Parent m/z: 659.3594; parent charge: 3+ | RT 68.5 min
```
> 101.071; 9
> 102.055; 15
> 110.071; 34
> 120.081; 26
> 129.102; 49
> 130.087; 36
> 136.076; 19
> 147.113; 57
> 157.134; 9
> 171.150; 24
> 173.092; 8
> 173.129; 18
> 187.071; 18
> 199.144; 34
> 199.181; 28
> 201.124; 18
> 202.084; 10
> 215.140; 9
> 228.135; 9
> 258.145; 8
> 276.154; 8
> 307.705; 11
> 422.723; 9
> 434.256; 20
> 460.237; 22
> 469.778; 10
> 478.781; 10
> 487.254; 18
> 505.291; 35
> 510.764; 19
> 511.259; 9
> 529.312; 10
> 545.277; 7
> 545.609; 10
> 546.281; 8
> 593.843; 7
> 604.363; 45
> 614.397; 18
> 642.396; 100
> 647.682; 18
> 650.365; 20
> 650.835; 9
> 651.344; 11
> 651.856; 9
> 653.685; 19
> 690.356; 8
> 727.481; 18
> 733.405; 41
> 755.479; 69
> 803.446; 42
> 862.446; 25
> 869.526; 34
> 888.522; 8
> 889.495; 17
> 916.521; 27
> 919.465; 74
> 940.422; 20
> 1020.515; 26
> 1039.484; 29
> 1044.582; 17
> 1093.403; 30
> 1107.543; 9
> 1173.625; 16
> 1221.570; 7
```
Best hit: SLRTALINSTGEEVAMRK
Probability correct: 0.99
Modified residues: none
Formula: C82H146N26O28S
Theoretical neutral mass: 1975.0521 Da
Mass error: +2.2 ppm
Matched intensity: 60%
Bond coverage: 13 of 17
Neutral mass: 1975.056 Da
Stretches of unproven order: S1-L2, R3-A5, M16-R17
Fragment ions:
```
> 101.071; 9 n/a
> 102.055; 15 imm(E)
> 110.071; 34 n/a
> 120.081; 26 n/a
> 129.102; 49 y1-H2O
> 130.087; 36 y1-NH3
> 136.076; 19 n/a
> 147.113; 57 y1
> 157.134; 9 n/a
> 171.150; 24 n/a
> 173.092; 8 internal-TA
> 173.129; 18 a2
> 187.071; 18 internal-GE
> 199.144; 34 n/a
> 199.181; 28 n/a
> 201.124; 18 b2
> 202.084; 10 internal-NS
> 215.140; 9 n/a
> 228.135; 9 internal-IN
> 258.145; 8 n/a
> 276.154; 8 n/a
> 307.705; 11 n/a
> 422.723; 9 y7-H2O++
> 434.256; 20 y3
> 460.237; 22 y8++
> 469.778; 10 b9-H2O++
> 478.781; 10 b9++
> 487.254; 18 n/a
> 505.291; 35 y4
> 510.764; 19 y9++
> 511.259; 9 n/a
> 529.312; 10 b5
> 545.277; 7 y10-H2O++
> 545.609; 10 n/a
> 546.281; 8 n/a
> 593.843; 7 n/a
> 604.363; 45 y5
> 614.397; 18 a6
> 642.396; 100 b6
> 647.682; 18 n/a
> 650.365; 20 n/a
> 650.835; 9 n/a
> 651.344; 11 n/a
> 651.856; 9 n/a
> 653.685; 19 p-NH3+++
> 690.356; 8 n/a
> 727.481; 18 a7
> 733.405; 41 y6
> 755.479; 69 b7
> 803.446; 42 n/a
> 862.446; 25 y7
> 869.526; 34 b8
> 888.522; 8 n/a
> 889.495; 17 n/a
> 916.521; 27 n/a
> 919.465; 74 y8
> 940.422; 20 n/a
> 1020.515; 26 y9
> 1039.484; 29 n/a
> 1044.582; 17 n/a
> 1093.403; 30 n/a
> 1107.543; 9 y10
> 1173.625; 16 n/a
> 1221.570; 7 n/a
```

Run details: The sample under study is from Homo sapiens. Conditions of this sample: method: Q Exactive, LC-MS/MS. Tandem mass spectra were obtained by HCD.